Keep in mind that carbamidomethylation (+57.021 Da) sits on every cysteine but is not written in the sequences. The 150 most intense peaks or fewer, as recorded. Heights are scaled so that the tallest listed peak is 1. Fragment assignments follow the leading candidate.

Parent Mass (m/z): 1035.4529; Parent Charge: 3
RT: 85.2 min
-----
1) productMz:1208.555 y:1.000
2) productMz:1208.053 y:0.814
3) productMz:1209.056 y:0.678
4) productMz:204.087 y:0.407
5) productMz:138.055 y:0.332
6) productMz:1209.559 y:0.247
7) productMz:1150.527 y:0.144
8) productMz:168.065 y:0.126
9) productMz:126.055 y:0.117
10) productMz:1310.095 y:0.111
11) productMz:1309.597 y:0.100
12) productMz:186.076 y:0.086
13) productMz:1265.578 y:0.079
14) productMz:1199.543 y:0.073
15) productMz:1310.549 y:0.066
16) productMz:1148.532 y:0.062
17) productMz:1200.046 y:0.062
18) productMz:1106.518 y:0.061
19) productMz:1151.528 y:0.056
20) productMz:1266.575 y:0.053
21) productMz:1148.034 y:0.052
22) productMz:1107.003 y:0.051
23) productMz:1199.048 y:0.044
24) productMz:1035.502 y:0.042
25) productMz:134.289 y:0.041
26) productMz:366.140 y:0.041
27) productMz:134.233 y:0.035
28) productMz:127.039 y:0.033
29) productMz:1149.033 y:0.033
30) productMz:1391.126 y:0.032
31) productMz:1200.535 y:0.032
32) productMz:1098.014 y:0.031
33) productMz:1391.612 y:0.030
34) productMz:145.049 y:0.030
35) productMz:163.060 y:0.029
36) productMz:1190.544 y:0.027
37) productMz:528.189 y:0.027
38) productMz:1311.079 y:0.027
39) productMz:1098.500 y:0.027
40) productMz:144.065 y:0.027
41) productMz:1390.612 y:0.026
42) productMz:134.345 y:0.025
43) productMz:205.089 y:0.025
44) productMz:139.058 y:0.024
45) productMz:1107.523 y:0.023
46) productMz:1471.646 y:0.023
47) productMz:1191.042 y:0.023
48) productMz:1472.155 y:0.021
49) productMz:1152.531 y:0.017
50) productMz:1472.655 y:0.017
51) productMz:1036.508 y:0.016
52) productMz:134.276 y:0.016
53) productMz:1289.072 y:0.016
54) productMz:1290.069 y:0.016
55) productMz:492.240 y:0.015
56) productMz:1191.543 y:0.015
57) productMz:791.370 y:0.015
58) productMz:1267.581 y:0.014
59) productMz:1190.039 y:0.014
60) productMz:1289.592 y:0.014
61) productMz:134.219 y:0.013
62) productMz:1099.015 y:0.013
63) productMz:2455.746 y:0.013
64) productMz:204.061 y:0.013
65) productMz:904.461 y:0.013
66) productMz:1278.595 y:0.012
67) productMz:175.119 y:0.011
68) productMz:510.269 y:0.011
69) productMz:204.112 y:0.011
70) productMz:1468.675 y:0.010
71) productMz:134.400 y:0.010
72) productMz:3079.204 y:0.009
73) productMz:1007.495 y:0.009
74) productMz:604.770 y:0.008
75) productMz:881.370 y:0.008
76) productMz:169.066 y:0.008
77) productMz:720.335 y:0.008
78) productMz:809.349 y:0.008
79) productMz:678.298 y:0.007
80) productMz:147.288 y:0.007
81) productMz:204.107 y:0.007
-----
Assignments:
- oxonium HexNAc, 204.087
- oxonium HexNAc fragment, 138.055
- b11, 1150.527
- oxonium HexNAc-2H2O, 168.065
- oxonium HexNAc-H2O, 186.076
- b11 isotope, 1151.528
- oxonium HexHexNAc, 366.140
- Y2+Fuc(2+) isotope, 1391.126
- b12-NH3, 1190.544
- oxonium Hex2HexNAc, 528.189
- oxonium HexNAc fragment, 144.065
- Y2+Fuc(2+), 1390.612
- oxonium HexNAc isotope, 205.089
- oxonium HexNAc fragment isotope, 139.058
- b11 2nd isotope, 1152.531
- Y1+Fuc(2+), 1289.072
- b12-NH3 isotope, 1191.543
- b8, 791.370
- b9, 904.461
- b13, 1278.595
- y1, 175.119
Proposed peptides:
#1 YRGTAGNALMDGASQLM(ox)GEN(HexNAc2Hex2Fuc1)R [high, 90%]
Modified residues: oxidation on M17 and an N-glycan of composition HexNAc2Hex2Fuc1 on N20 | Formula: C123H202N32O57S2 | Calculated mass: 3103.3333 Da | Intensity explained: 25% | Backbone bonds with an ion: 5 of 20 | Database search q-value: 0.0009 | Protein match: Fibrinogen beta chain (FGB, P02675) | Position in protein: 375-395 | Neutral mass: 3103.337 Da | Residues the ladder does not order: Y1-A8, M10-D11, G12-A13, S14-N20

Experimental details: Taxon: Homo sapiens. Peptides were generated by digestion with trypsin. MS/MS on LTQ Orbitrap Elite, fragmentation by HCD.